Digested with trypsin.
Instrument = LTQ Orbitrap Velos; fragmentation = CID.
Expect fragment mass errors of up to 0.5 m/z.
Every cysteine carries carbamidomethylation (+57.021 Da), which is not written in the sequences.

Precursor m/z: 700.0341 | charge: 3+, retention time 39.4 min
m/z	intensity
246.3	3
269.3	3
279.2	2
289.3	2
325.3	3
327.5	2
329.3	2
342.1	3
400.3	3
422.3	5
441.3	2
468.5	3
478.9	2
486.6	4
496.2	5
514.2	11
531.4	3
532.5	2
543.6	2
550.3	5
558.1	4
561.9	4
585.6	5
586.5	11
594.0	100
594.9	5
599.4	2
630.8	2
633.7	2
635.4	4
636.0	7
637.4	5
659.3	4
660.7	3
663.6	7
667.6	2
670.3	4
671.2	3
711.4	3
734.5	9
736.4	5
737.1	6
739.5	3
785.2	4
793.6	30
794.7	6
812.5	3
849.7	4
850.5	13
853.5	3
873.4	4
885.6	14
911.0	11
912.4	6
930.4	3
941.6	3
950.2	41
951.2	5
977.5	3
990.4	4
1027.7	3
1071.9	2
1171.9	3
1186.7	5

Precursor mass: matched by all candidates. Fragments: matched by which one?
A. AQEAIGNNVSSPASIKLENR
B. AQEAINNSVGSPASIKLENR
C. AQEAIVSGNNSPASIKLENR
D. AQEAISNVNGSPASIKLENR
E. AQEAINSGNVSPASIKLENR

Choice B (AQEAINNSVGSPASIKLENR).

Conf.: very high
Peak labels: 289.3 y2; 531.4 y4; 659.3 y5; 930.4 y8; 1027.7 y9; 586.5 y11 2+; 636.0 y12 2+; 736.4 y14 2+; 793.6 y15 2+; 885.6 y17 2+; 950.2 y18 2+; 329.3 b3; 496.2 b5-NH3; 514.2 y4-NH3 or y9 2+